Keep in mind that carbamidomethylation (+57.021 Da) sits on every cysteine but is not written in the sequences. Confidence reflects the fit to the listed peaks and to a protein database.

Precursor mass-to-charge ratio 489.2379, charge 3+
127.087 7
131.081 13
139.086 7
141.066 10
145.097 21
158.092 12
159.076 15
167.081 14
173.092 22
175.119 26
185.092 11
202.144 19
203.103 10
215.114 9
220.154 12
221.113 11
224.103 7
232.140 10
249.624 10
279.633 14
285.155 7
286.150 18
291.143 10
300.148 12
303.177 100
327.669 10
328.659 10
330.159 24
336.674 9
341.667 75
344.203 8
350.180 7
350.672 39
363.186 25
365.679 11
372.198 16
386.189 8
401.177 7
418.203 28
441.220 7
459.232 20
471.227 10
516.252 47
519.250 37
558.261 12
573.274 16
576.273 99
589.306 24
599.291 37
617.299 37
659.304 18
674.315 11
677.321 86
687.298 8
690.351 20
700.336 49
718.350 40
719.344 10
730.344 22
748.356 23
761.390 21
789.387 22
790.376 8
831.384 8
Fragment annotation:
int(AS-CO)	131.08
int(AS-H2O)	141.07
int(TA-CO)	145.10
y1-NH3	158.09
int(AS)	159.08
int(TA)	173.09
y1	175.12
int(TT-H2O)	185.09
int(TT)	203.10
y2-NH3	215.11
b5-H2O^2	221.11
y2	232.14
b6-H2O^2	249.62
y6-H2O^2	279.63
y3-NH3	286.15
b7-H2O^2	300.15
y3	303.18
y7-H2O^2	330.16
a4	344.20
b8-H2O^2	350.67
y8-H2O^2	365.68
b4	372.20
b9-H2O^2	386.19
y4-NH3	401.18
y4	418.20
b5-H2O	441.22
b5	459.23
b6	516.25
y5	519.25
y6-H2O	558.26
y6	576.27
a7	589.31
b7-H2O	599.29
b7	617.30
y7-H2O	659.30
y7	677.32
a8	690.35
b8-H2O	700.34
b8	718.35
y8-H2O	730.34
y8	748.36
a9	761.39
b9	789.39
Top hit: RSGASGTTATGTDAGR
Confidence in the match: very strong, 99%
Competing matches: none
Formula: C55H96N22O25 | Cleavages seen: 12 of 15 | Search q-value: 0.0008 | Neutral mass: 1464.692 Da | Stretches of unproven order: R1-A4

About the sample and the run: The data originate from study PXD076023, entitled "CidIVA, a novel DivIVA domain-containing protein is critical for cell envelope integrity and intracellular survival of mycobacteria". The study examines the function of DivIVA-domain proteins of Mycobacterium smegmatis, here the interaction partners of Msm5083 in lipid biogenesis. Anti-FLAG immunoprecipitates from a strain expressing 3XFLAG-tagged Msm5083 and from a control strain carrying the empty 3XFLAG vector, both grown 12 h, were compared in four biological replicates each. Recorded for this sample: organism: Mycobacterium smegmatis; material: cell lysate immunoprecipitate; treatment: anti-FLAG pull-down; time: 12 h growth. Proteolysis: trypsin. MS2 spectra: HCD, acquired on orbitrap.